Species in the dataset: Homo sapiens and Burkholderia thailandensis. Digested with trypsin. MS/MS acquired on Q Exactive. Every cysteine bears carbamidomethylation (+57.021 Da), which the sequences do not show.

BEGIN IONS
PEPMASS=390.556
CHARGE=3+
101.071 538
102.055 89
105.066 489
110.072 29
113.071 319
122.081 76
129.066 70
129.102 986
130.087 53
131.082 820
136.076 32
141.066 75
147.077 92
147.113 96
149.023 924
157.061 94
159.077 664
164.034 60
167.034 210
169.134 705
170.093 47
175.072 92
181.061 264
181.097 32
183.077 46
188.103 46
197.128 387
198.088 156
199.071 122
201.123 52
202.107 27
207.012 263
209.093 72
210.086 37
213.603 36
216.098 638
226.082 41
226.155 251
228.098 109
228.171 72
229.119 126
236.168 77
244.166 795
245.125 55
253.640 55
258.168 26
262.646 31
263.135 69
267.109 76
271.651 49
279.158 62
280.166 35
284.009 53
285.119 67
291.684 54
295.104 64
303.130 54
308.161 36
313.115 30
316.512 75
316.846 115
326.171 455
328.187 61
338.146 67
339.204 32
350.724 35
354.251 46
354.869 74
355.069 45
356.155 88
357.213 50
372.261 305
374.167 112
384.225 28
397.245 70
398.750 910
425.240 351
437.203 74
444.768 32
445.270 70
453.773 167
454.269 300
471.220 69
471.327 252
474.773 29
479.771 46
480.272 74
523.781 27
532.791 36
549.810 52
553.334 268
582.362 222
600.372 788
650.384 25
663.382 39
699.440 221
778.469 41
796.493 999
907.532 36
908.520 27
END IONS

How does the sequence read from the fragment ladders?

With a charge of 3+, the precursor at m/z 390.556 amounts to 1168.646 Da as a neutral molecule.

The y-ion series, read from the C-terminus, with a start of 19.018 (water plus a proton):
y1 147.113: +128.095 = K
y2 244.166: +97.053 = P
y3 372.261: +128.095 = K
y4 471.327: +99.066 = V
y5 600.372: +129.045 = E
y6 699.440: +99.068 = V
y7 796.493: +97.053 = P
The whole peptide (MH+) lies 373.16 above the last y ion, matching residues left unassigned

Here is the b series, read from the N-terminus and starting from a proton (1.007):
b2 159.077: +158.070 = tentatively A + S, or G + T, order unknown
b4 374.167: +215.090 = tentatively N + T, or Q + S, order unknown
b5 471.220: +97.053 = P

That gives [158.070 Da][215.090 Da]PVEVKPK; these steps do not settle the rest.

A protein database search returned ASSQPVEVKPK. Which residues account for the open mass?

AS accounts for the 158.070 gap (calc. 158.069).
SQ accounts for the 215.090 gap (calc. 215.091).
Peptide mass: 1168.645 Da (calculated).

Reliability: 0.99
Explained peaks: {"y_1 +K": 147.113, "y_2 +P": 244.166, "y_3 +K": 372.261, "y_4 +V": 471.327, "y_4(2+)": 236.168, "y_5 +E": 600.372, "y_6 +V": 699.440, "y_7 +P": 796.493, "y_7(2+)": 398.750, "y_10(2+) +SSQ": 549.810, "b_2 +AS": 159.077, "b_4 +SQ": 374.167, "b_5 +P": 471.220, "y_1-H2O": 129.102, "y_1-NH3": 130.087, "y_2-H2O": 226.155, "y_3-H2O": 354.251, "y_5-H2O": 582.362, "y_5-H2O(2+)": 291.684, "y_8-NH3": 907.532, "y_8-H2O(2+)": 453.773, "y_8-NH3(2+)": 454.269, "b_2-H2O": 141.066, "b_3-H2O": 228.098, "b_4-H2O": 356.155, "a_2": 131.082, "internal SS-CO": 147.077, "internal SS-H2O": 157.061, "internal PV-CO": 169.134, "internal SS": 175.072, "internal SQ-CO": 188.103, "internal PV": 197.128, "internal SQ-H2O": 198.088, "internal VE-CO": 201.123, "internal SQ": 216.098, "internal VK": 228.171, "internal VE": 229.119, "internal SSQ-H2O": 285.119, "internal SSQ": 303.130, "internal PVE-H2O": 308.161, "internal PVE": 326.171, "internal VEV": 328.187, "internal EVK-H2O": 339.204, "internal EVK": 357.213, "internal PVEV": 425.240, "internal PVEVK": 553.334, "internal PVEVKP": 650.384, "immonium Q": 101.071, "immonium E": 102.055}